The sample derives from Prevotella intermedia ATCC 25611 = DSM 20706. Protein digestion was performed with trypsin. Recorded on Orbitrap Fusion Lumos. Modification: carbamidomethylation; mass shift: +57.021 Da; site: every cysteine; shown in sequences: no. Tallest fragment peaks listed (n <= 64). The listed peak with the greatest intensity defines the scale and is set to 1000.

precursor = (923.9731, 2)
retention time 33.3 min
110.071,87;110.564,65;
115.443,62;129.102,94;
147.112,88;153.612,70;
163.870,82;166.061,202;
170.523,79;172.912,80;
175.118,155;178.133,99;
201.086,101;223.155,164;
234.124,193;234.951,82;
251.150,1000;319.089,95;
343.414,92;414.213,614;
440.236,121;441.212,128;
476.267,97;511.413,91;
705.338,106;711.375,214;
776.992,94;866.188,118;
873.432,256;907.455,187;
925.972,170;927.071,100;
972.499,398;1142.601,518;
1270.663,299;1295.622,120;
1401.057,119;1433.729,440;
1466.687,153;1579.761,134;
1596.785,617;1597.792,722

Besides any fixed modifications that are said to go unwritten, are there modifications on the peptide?
No.

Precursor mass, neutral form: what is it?
The neutral mass is 1845.932 Da, from (m/z − 1.00728) × 2.

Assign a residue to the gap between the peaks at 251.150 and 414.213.
Observed difference: 163.063. Matching residue: tyrosine (Y). Residue mass: 163.063.

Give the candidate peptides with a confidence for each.
LHYYQGLVTFNAGAHR 99%

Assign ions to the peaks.
b2 = 251.150, y14 13C = 1597.792, y14 = 1596.785, b3 = 414.213, y11 = 1142.601, y13 = 1433.729, y9 = 972.499, y12 = 1270.663, y8 = 873.432, a2 = 223.155, y1 = 175.118, y14-NH3 = 1579.761, y4 = 440.236, b5 = 705.338, imm. H = 110.071